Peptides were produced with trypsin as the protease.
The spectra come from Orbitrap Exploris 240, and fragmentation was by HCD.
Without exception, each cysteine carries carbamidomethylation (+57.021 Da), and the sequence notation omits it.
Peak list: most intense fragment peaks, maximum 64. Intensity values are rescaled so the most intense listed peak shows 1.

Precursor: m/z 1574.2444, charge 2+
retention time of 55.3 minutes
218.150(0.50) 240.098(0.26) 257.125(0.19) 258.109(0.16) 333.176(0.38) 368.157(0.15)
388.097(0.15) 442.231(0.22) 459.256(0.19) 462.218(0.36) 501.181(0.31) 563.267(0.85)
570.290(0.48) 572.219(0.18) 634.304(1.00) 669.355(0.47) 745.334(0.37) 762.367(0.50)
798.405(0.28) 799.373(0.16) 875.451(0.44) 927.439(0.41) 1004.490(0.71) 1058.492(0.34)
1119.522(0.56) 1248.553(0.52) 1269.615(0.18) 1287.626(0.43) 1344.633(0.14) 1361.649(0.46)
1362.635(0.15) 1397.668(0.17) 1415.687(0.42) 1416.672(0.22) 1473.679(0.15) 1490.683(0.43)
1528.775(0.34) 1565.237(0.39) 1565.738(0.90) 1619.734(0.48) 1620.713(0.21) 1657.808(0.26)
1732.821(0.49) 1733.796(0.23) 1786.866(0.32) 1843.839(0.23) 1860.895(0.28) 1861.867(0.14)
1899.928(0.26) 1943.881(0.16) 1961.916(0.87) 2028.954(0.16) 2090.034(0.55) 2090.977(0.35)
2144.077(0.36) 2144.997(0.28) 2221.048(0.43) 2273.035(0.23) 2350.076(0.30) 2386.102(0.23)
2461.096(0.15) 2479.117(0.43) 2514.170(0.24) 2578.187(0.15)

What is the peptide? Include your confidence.
ALEQQVEEMKTQLEELEDELQATEDAK
Match confidence: firm

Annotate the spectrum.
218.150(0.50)[y2] 240.098(0.26)[int EQ-H2O] 257.125(0.19)[int QQ] 258.109(0.16)[int EQ] 333.176(0.38)[y3] 368.157(0.15)[?]
388.097(0.15)[?] 442.231(0.22)[b4] 459.256(0.19)[?] 462.218(0.36)[y4] 501.181(0.31)[?] 563.267(0.85)[y5]
570.290(0.48)[b5] 572.219(0.18)[?] 634.304(1.00)[y6] 669.355(0.47)[b6] 745.334(0.37)[y7-NH3] 762.367(0.50)[y7]
798.405(0.28)[b7] 799.373(0.16)[?] 875.451(0.44)[y8] 927.439(0.41)[b8] 1004.490(0.71)[y9] 1058.492(0.34)[b9]
1119.522(0.56)[y10] 1248.553(0.52)[y11] 1269.615(0.18)[b11-H2O] 1287.626(0.43)[b11] 1344.633(0.14)[y12-NH3] 1361.649(0.46)[y12]
1362.635(0.15)[?] 1397.668(0.17)[b12-H2O] 1415.687(0.42)[b12] 1416.672(0.22)[?] 1473.679(0.15)[y13-NH3] 1490.683(0.43)[y13]
1528.775(0.34)[b13] 1565.237(0.39)[p-H2O++] 1565.738(0.90)[p-NH3++] 1619.734(0.48)[y14] 1620.713(0.21)[?] 1657.808(0.26)[b14]
1732.821(0.49)[y15] 1733.796(0.23)[?] 1786.866(0.32)[b15] 1843.839(0.23)[y16-NH3] 1860.895(0.28)[y16] 1861.867(0.14)[?]
1899.928(0.26)[b16] 1943.881(0.16)[y17-H2O] 1961.916(0.87)[y17] 2028.954(0.16)[b17] 2090.034(0.55)[y18] 2090.977(0.35)[?]
2144.077(0.36)[?] 2144.997(0.28)[?] 2221.048(0.43)[y19] 2273.035(0.23)[b19] 2350.076(0.30)[y20] 2386.102(0.23)[b20]
2461.096(0.15)[y21-H2O] 2479.117(0.43)[y21] 2514.170(0.24)[b21] 2578.187(0.15)[y22]

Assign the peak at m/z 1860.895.
It is y16 at m/z 1860.895: the last 16 residues (QLEELEDELQATEDAK), charge 1+.

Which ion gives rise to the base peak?
mz=634.304; ion=y6; description=the last 6 residues (ATEDAK), charge 1+

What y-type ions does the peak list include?
y2, y3, y4, y5, y6, y7, y8, y9, y10, y11, y12, y13, y14, y15, y16, y17, y18, y19, y20, y21 and y22.

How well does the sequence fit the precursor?
A theoretical m/z of 1574.2479 puts the error at -2.2 ppm.